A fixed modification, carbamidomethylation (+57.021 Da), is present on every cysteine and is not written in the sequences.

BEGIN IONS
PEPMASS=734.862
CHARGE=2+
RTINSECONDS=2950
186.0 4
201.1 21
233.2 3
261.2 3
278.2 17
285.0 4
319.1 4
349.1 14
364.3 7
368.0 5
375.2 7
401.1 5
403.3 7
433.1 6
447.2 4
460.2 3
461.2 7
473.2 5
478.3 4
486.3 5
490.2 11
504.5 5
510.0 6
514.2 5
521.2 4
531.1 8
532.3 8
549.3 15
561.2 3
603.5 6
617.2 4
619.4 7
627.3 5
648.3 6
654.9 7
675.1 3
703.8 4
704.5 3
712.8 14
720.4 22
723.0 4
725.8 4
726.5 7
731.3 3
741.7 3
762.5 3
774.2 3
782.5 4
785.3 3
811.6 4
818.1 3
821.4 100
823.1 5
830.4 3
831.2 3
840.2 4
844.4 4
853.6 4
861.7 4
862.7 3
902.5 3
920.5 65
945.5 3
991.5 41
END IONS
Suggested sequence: SLYNAVTTEDVEK (almost certain, 99%)
Chemical formula: C63H101N15O25
Calculated monoisotopic mass: 1467.7093 Da
Intensity explained: 58%
Cleavages seen: 9 of 12
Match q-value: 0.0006
From protein: Phosphoserine aminotransferase (Psat1, Q99K85)
Observed mass: 1467.709 Da
Order taken from the database: S1-L2, V11-K13
Interpreted peaks: 375.2 (y_3); 490.2 (y_4); 619.4 (y_5); 720.4 (y_6); 821.4 (y_7); 920.5 (y_8); 991.5 (y_9); 201.1 (b_2); 364.3 (b_3); 478.3 (b_4); 549.3 (b_5); 648.3 (b_6); 473.2 (y_4-NH3); 902.5 (y_8-H2O); 460.2 (b_4-H2O); 461.2 (b_4-NH3)

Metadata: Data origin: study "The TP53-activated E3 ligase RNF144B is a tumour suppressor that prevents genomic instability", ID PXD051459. Biological source: Mus musculus. The study asks which proteins the TP53 target E3 ubiquitin ligase RNF144B controls during suppression of transformation. Oncogene-expressing (E1A and HRas G12V) mouse embryonic fibroblasts carrying a control shRNA against Renilla luciferase or an shRNA against Rnf144b were compared by label-free steady-state proteomics in three biological replicates each. Experimental condition: material: oncogene-expressing (E1A, HRas G12V) mouse embryonic fibroblasts; genotype: Rnf144b knockdown (shRNA); medium: DMEM with 10% FBS. The sample was digested using trypsin. Acquisition: HCD on Orbitrap Eclipse. Fragment m/z values are accurate only to about 0.5.